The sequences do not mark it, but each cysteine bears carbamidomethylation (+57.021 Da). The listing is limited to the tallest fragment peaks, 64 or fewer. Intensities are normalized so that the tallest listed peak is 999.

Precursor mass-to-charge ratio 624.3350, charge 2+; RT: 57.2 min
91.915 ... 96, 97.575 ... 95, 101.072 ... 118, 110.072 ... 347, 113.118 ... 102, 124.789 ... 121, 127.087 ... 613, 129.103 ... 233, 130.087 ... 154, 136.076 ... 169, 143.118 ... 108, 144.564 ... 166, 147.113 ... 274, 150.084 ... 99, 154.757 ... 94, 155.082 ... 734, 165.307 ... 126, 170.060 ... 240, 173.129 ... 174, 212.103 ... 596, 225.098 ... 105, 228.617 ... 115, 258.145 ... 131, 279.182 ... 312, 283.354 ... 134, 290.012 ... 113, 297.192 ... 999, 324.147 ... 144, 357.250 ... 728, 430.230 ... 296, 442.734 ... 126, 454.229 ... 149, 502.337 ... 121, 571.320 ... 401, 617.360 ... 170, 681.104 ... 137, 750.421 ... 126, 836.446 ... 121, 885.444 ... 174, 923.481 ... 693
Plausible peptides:
- GPGISSYASAPLK | confident, 99%
Mods: none
Theoretical neutral mass: 1246.6558 Da
Share of listed intensity explained: 45%
Cleavages seen: 6 of 12
Protein match: Ectonucleoside triphosphate diphosphohydrolase 1 (entpd1, A0A8C4HEC3)
Location: 90-102
Precursor neutral mass: 1246.655 Da
Ion assignments: 127.087 -> a2 | 129.103 -> y1-H2O | 130.087 -> y1-NH3 | 136.076 -> imm Y | 147.113 -> y1 | 155.082 -> b2 | 212.103 -> b3 | 258.145 -> int GIS | 357.250 -> y3 | 836.446 -> y8 | 923.481 -> y9

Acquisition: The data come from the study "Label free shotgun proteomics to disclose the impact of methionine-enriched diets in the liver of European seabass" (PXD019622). The sample was sourced from Dicentrarchus labrax. Conditions of this sample: material: liver; time: 85 days of feeding. Enzyme: trypsin. The data come from Q Exactive.